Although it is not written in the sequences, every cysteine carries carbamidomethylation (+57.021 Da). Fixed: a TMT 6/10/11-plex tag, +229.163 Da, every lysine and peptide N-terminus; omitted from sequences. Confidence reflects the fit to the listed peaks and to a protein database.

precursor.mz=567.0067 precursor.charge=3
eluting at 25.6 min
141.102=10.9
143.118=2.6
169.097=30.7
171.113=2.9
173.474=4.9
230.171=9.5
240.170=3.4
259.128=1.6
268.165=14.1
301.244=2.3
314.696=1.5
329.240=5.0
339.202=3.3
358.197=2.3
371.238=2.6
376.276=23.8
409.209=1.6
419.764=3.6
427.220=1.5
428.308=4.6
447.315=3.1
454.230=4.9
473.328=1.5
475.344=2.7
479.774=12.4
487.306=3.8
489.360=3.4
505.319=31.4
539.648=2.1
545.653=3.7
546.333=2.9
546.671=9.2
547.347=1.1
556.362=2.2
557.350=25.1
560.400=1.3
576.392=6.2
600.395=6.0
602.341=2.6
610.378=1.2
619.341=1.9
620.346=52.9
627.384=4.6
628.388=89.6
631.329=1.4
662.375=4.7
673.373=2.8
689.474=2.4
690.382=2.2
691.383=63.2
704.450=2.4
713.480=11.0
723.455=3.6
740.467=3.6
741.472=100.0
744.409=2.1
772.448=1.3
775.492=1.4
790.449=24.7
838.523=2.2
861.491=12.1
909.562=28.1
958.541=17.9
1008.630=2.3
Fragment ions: 376.276 y1; 505.319 y2; 620.346 y3; 691.383 y4; 790.449 y5; 861.491 y6; 958.541 y7; 479.774 y7^2+; 329.240 b1; 428.308 b2; 557.350 b3; 628.388 b4; 741.472 b5; 838.523 b6; 909.562 b7; 1008.630 b8; 487.306 y2-H2O; 602.341 y3-H2O; 673.373 y4-H2O; 772.448 y5-H2O; 610.378 b4-H2O; 723.455 b5-H2O; 301.244 a1; 600.395 a4; 713.480 a5; 141.102 internal PA-CO; 143.118 internal AV-CO; 169.097 internal PA; 171.113 internal AV; 268.165 internal PAV; 339.202 internal PAVA; 454.230 internal PAVAD; 230.171 intact tag
Match: VVEAIPAVADEK (99%)
Elemental formula: C71[13C]8H133N15[15N]2O23
Theoretical neutral mass: 1697.9969 Da
Precursor mass error: +0.8 ppm
Matched intensity: 87%
Bonds covered: 11 of 11
Protein: Gliding motility related CaM kinase (CHLRE_16g665364v5, Q6V8K6)
Residues whose order the peaks leave open: none

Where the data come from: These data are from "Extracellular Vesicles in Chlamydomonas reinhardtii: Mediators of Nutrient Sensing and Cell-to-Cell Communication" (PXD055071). Sample origin: Chlamydomonas reinhardtii. Sample details: material: extracellular vesicles from culture medium. Digestion of the proteins employed trypsin. The peptide ions were fragmented by HCD; the mass spectrometer was Orbitrap Fusion.